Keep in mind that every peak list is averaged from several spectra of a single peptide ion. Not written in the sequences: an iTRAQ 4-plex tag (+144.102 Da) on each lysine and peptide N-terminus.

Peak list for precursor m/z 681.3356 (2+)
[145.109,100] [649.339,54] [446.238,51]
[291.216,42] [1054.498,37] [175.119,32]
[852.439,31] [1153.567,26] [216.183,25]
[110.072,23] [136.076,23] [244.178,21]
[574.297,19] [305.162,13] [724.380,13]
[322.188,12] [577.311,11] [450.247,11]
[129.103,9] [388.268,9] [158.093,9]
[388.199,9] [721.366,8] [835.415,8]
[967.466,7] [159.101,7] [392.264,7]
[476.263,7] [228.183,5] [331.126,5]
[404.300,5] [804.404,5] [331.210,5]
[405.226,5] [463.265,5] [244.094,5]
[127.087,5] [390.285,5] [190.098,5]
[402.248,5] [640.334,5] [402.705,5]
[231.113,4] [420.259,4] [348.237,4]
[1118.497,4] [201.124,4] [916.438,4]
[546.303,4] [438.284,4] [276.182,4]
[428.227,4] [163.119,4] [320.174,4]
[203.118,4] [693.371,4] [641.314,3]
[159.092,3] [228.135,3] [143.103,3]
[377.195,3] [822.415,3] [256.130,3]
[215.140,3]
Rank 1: VSDQFTAM(ox)FR
Probability correct: 99%
Mods: oxidation on M8
Formula: C57[13C]3H92N15[15N]O18S
Intensity explained: 64%
Protein match: Tubulin beta chain (PF10_0084, Q7KQL5)
Location: 381-390
Residues whose order the peaks leave open: A7-M8
Explained peaks: 145.11: whole tag | 649.34: p-CH4SO^2 | 446.24: b3 | 1054.50: y9-CH4SO | 175.12: y1 | 852.44: y7-CH4SO | 216.18: a1 | 244.18: b1 | 574.30: b4 | 305.16: y2-NH3 | 724.38: y6-CH4SO | 322.19: y2 | 577.31: y5-CH4SO | 158.09: y1-NH3 | 721.37: b5 | 967.47: y8-CH4SO | 476.26: y4-CH4SO | 331.13: internal-SDQ | 804.40: b6-H2O | 331.21: b2 | 405.23: y3-CH4SO | 1118.50: y9 | 916.44: y7 | 546.30: a4 | 428.23: b3-H2O | 693.37: a5 | 641.31: y5 | 822.42: b6

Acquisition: Derived from Plasmodium falciparum. Fragmentation method: HCD.